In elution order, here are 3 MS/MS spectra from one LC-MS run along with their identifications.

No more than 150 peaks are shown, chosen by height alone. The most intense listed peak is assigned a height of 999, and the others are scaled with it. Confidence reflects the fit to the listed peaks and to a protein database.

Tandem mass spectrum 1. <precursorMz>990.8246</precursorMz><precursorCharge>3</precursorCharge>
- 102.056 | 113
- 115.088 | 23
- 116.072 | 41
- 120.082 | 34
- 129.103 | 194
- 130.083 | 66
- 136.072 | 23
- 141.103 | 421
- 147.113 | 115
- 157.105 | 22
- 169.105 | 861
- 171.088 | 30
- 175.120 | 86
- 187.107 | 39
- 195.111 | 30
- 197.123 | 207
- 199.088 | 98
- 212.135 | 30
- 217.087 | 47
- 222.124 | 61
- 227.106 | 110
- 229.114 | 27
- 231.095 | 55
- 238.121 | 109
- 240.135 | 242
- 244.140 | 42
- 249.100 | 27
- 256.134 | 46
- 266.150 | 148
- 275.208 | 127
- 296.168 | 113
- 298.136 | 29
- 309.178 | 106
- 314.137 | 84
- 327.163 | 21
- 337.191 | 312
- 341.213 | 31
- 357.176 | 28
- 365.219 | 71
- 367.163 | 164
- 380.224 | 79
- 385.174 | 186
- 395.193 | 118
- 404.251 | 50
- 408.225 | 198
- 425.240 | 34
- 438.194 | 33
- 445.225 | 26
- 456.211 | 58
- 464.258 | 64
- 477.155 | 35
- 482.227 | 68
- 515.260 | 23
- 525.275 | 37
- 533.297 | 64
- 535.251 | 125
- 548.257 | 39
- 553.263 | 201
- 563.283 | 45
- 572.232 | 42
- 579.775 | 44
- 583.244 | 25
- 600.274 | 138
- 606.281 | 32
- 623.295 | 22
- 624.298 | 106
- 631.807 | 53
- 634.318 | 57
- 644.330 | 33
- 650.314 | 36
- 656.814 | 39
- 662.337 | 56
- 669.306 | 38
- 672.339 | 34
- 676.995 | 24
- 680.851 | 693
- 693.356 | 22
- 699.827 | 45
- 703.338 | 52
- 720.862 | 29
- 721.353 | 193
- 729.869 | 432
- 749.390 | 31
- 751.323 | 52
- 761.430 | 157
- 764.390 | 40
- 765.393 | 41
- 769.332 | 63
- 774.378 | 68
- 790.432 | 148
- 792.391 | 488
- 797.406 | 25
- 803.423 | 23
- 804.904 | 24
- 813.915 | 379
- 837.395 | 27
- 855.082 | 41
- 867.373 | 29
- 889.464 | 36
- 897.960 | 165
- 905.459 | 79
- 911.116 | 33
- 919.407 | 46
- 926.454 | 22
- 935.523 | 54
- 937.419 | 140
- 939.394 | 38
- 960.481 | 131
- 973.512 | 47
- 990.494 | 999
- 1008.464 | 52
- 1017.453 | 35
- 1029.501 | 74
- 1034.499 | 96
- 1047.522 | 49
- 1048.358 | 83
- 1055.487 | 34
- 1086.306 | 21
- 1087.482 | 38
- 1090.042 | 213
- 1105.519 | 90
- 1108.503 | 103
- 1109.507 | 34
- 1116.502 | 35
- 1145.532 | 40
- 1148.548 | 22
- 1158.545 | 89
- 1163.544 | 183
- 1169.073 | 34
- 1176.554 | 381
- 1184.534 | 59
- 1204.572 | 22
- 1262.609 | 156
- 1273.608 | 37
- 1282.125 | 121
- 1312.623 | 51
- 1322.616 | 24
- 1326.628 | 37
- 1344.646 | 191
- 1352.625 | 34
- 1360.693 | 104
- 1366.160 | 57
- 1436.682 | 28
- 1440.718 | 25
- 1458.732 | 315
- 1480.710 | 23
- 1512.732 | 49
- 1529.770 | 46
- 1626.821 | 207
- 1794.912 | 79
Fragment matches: 147.113 -> y1 +K, 275.208 -> y2 +K, 404.251 -> y3 +E, 533.297 -> y4 +E, 662.337 -> y5 +E, 790.432 -> y6 +K, 905.459 -> y7 +D, 1034.499 -> y8 +E, 1163.544 -> y9 +E, 1262.609 -> y10 +V, 631.807 -> y10^2+, 1458.732 -> y12 +PV, 729.869 -> y12^2+, 1529.770 -> y13 +A, 765.393 -> y13^2+, 1626.821 -> y14 +P, 813.915 -> y14^2+, 1794.912 -> y16 +PA, 897.960 -> y16^2+, 1090.042 -> y20^2+, 1169.073 -> y22^2+ +SA, 1282.125 -> y24^2+ +PE, 1366.160 -> y26^2+ +PA, 911.116 -> y26^3+, 240.135 -> b3 +APA, 337.191 -> b4 +P, 408.225 -> b5 +A, 634.318 -> b7 +PE, 721.353 -> b8 +S, 792.391 -> b9 +A, 960.481 -> b11 +PA, 1176.554 -> b13 +SE, 1273.608 -> b14 +P, 1344.646 -> b15 +A, 1512.732 -> b17 +PA, 129.103 -> y1-H2O, 644.330 -> y5-H2O, 1145.532 -> y9-H2O, 623.295 -> y10-NH3^2+, 672.339 -> y11-H2O^2+, 1440.718 -> y12-H2O, 720.862 -> y12-H2O^2+, 804.904 -> y14-H2O^2+, 222.124 -> b3-H2O, 703.338 -> b8-H2O, 774.378 -> b9-H2O, 1029.501 -> b12-H2O, 1158.545 -> b13-H2O, 1326.628 -> b15-H2O, 141.103 -> a2, 693.356 -> a8, 764.390 -> a9, 266.150 -> int PAP, 314.137 -> int PES, 365.219 -> int PAPV, 385.174 -> int APES, 395.193 -> int PAPE, 425.240 -> int PVVE, 482.227 -> int PAPES, 553.263 -> int PAPESA, 563.283 -> int PAPAPE, 669.306 -> int PVVEED, 102.056 -> immonium E
Interpretation: APAPAPESAPASEPAPAPVVEEDKEEEKK
Estimated probability: 0.98
Formula: C129H204N32O48; Error: +0.5 ppm; Bonds covered: 22 of 28; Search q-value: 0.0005

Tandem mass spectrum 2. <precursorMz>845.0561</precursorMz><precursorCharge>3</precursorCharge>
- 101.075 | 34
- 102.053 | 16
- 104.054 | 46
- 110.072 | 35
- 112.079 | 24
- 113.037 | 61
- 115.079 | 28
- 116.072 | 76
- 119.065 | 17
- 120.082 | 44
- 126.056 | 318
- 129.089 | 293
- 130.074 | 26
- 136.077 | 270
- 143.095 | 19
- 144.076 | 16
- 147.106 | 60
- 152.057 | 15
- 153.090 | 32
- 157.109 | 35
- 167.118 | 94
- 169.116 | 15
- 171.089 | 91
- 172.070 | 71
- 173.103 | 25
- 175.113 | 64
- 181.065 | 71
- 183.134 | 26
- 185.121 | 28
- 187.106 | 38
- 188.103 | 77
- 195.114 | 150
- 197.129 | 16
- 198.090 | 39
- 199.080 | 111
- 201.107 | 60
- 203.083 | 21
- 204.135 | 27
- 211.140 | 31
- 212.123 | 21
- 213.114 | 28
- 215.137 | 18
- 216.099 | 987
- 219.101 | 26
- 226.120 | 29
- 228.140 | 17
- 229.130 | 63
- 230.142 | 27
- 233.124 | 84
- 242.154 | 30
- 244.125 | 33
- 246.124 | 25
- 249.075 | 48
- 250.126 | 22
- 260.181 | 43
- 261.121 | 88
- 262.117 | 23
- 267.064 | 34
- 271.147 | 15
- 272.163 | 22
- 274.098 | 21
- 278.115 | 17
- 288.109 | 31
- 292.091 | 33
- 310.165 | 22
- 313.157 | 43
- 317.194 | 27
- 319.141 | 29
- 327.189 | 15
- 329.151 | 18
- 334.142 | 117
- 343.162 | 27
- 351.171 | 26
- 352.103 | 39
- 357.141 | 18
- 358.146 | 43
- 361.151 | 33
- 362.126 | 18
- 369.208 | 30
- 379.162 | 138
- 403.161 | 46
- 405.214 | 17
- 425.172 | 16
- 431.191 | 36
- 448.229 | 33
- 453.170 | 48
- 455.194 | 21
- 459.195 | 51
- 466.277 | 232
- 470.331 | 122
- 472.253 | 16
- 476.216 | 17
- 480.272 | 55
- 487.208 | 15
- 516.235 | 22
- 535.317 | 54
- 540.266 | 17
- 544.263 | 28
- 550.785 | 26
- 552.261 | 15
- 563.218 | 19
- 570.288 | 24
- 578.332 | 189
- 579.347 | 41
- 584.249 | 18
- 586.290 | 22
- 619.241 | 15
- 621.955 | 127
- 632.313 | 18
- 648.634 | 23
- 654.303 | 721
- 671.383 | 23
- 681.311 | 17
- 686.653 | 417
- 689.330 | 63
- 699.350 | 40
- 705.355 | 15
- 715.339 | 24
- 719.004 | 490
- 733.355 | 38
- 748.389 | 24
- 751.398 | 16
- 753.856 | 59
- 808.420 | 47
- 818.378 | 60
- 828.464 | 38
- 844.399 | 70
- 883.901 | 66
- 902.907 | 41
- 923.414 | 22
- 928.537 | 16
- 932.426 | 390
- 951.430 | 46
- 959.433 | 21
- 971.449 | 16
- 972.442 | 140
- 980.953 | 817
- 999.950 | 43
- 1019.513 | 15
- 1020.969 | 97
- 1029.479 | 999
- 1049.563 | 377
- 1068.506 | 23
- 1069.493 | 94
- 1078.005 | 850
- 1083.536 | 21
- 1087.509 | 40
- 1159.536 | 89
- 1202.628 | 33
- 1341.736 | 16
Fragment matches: 466.277 -> y4, 550.785 -> y10^2+, 632.313 -> y11^2+ +Y, 753.856 -> y13^2+ +EN, 818.378 -> y14^2+ +E, 883.901 -> y15^2+ +M, 932.426 -> y16^2+ +P, 980.953 -> y17^2+ +P, 1029.479 -> y18^2+ +P, 1078.005 -> y19^2+ +P, 719.004 -> y19^3+, 1159.536 -> y20^2+ +Y, 216.099 -> b2 +TN, 379.162 -> b3 +Y, 476.216 -> b4 +P, 157.109 -> y1-H2O, 1083.536 -> y10-NH3, 923.414 -> y16-H2O^2+, 972.442 -> y17-NH3^2+, 1020.969 -> y18-NH3^2+, 1069.493 -> y19-NH3^2+, 198.090 -> b2-H2O, 361.151 -> b3-H2O, 188.103 -> a2, 167.118 -> int PP-CO, 195.114 -> int PP, 278.115 -> int NY, 358.146 -> int PME, 455.194 -> int PPME, 102.053 -> immonium E, 104.054 -> immonium M, 136.077 -> immonium Y
Interpretation: TNYPPPPMEENYGGSYNRPPPR
Estimated probability: 0.99
Formula: C112H161N31O35S; Error: -1.1 ppm; Bonds covered: 11 of 21; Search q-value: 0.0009

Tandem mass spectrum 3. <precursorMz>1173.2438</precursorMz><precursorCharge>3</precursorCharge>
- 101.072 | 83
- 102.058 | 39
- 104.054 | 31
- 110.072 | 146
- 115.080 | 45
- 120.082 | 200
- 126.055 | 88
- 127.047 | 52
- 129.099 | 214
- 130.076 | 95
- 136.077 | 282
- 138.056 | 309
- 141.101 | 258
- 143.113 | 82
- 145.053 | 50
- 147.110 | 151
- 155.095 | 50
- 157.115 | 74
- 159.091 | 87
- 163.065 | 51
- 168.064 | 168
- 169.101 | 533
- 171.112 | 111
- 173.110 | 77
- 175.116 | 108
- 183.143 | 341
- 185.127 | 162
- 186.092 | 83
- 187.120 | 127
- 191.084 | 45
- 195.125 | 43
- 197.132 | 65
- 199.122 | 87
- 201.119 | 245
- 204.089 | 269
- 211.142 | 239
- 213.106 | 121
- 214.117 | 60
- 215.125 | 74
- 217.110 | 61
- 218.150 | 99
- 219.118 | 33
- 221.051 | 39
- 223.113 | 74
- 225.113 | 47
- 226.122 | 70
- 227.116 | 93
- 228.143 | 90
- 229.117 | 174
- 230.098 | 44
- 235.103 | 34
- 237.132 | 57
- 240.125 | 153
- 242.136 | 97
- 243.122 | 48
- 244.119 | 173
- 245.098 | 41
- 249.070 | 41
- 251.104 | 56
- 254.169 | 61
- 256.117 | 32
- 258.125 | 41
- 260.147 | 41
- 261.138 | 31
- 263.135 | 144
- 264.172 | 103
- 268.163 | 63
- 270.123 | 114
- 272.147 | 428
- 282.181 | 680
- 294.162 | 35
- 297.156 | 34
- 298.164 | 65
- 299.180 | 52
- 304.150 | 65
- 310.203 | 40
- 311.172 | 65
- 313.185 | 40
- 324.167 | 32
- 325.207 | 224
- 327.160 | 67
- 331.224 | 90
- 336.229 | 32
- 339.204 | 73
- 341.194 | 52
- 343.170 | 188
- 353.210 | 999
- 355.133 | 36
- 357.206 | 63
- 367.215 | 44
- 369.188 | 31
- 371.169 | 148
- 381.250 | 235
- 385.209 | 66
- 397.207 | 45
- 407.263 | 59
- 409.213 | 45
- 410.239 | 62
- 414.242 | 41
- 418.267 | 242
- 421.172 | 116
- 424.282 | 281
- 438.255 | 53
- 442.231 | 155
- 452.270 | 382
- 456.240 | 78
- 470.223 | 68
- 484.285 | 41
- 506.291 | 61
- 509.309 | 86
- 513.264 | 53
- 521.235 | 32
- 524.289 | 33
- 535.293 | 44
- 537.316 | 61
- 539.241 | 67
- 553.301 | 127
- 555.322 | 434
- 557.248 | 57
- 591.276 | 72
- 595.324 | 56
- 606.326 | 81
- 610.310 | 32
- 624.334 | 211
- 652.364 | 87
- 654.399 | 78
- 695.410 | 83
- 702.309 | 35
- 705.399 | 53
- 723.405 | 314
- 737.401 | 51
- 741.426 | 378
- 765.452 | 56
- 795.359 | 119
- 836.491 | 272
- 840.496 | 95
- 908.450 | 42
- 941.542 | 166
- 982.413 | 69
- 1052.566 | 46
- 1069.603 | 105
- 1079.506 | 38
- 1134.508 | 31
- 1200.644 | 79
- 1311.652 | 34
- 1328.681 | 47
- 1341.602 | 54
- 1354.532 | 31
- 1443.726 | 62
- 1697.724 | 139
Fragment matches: 218.150 -> y2 +AK, 418.267 -> y4 +SL, 555.322 -> y5 +H, 654.399 -> y6 +V, 741.426 -> y7 +S, 840.496 -> y8 +V, 941.542 -> y9 +T, 1069.603 -> y10 +Q, 1200.644 -> y11 +M, 1443.726 -> y13 +DQ, 282.181 -> b3 +API, 509.309 -> b6 +AVG, 624.334 -> b7 +D, 723.405 -> b8 +V, 836.491 -> b9 +I, 537.316 -> y5-H2O, 1052.566 -> y10-NH3, 264.172 -> b3-H2O, 606.326 -> b7-H2O, 705.399 -> b8-H2O, 141.101 -> a2, 695.410 -> a8, 324.167 -> int SVH, 381.250 -> int PIAV, 385.209 -> int GDVI, 470.223 -> int PDGTV, 553.301 -> int PIAVGD, 101.072 -> immonium Q, 104.054 -> immonium M, 110.072 -> immonium H, 120.082 -> immonium F, 136.077 -> immonium Y
Interpretation: APIAVGDVIPDGTVSYFDEQDQMQTVSVHSLAK
Estimated probability: 0.95
Formula: C154H241N39O53S; Error: +0.4 ppm; Bonds covered: 15 of 32; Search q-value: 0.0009

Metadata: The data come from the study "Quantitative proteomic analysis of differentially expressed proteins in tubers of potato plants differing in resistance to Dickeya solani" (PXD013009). Sample source (organism): Solanum tuberosum. Sample conditions: material: tuber tissue. Proteins were cut into peptides with trypsin. Measured on Q Exactive.